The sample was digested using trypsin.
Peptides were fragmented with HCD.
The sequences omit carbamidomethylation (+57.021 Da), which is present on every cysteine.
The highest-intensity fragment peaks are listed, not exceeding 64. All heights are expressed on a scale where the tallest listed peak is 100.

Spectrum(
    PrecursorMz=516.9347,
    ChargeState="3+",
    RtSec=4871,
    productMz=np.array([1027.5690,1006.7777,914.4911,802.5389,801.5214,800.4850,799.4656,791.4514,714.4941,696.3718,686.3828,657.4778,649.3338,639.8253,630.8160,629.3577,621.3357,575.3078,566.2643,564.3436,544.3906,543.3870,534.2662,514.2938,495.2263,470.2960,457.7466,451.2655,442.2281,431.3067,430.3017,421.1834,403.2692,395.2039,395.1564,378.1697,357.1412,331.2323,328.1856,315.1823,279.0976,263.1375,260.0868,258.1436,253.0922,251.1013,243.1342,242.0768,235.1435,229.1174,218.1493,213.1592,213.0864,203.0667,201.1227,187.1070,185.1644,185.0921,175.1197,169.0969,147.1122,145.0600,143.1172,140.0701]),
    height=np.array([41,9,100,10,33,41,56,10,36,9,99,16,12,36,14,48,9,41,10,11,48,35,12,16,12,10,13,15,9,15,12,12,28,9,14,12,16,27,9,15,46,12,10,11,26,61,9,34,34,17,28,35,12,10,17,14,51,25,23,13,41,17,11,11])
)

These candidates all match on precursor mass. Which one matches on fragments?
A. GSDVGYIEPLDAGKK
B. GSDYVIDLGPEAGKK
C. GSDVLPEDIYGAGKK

B, i.e. GSDYVIDLGPEAGKK.

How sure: 0.99
Peak identities:
147.1122: y1
403.2692: y4
629.3577: y6
315.1823: y6++
686.3828: y7
799.4656: y8
914.4911: y9
457.7466: y9++
1027.5690: y10
514.2938: y10++
145.0600: b2
260.0868: b3
258.1436: y5-NH3++
242.0768: b3-H2O
328.1856: internal VID